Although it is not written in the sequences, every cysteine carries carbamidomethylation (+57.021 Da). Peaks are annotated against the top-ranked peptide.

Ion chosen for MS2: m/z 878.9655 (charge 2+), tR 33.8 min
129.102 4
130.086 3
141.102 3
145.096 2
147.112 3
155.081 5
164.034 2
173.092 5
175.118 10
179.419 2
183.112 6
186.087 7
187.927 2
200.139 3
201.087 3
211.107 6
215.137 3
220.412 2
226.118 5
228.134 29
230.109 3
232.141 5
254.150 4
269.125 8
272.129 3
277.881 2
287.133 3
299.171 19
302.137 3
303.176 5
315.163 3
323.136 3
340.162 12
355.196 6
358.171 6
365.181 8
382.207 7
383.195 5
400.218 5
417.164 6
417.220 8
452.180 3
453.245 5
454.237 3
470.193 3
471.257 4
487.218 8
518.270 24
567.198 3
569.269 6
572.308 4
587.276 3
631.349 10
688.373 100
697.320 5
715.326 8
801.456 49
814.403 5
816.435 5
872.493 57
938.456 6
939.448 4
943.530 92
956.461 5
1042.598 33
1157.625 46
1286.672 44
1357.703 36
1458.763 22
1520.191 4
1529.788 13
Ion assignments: 145.10 -> internal-AT-CO, 155.08 -> internal-AT-H2O, 173.09 -> internal-AT, 175.12 -> y1, 186.09 -> internal-NA, 200.14 -> a2, 201.09 -> internal-AE, 211.11 -> b2-NH3, 215.14 -> internal-IT, 228.13 -> b2, 269.13 -> internal-NAT-H2O, 287.13 -> internal-NAT, 299.17 -> b3, 303.18 -> y2, 358.17 -> internal-NATA, 382.21 -> b4-H2O, 383.20 -> b4-NH3, 400.22 -> b4, 417.16 -> internal-TAED, 417.22 -> y3, 453.25 -> b5-H2O, 471.26 -> b5, 518.27 -> y4, 631.35 -> y5, 688.37 -> y6, 697.32 -> b7-H2O, 715.33 -> b7, 801.46 -> y7, 872.49 -> y8, 938.46 -> b10-H2O, 939.45 -> b10-NH3, 943.53 -> y9, 956.46 -> b10, 1042.60 -> y10, 1157.63 -> y11, 1286.67 -> y12, 1357.70 -> y13, 1458.76 -> y14, 1529.79 -> y15
Peptide: INATAEDVAAIGITNQR (0.99)
Mods: none; Monoisotopic mass: 1755.9115 Da; Error: +2.8 ppm; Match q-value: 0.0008; From protein: Glycerol kinase (glpK, E6MJW5); Observed mass: 1755.916 Da

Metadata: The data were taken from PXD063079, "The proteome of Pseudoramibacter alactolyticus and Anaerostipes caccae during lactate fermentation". Organisms in this study: Anaerostipes caccae and Pseudoramibacter alactolyticus. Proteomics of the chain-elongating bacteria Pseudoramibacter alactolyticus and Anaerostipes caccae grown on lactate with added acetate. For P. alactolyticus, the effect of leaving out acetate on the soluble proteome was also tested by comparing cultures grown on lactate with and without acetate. Conditions of this sample: material: cells; time: mid-exponential phase. Digest: trypsin. Acquired on Q Exactive with HCD.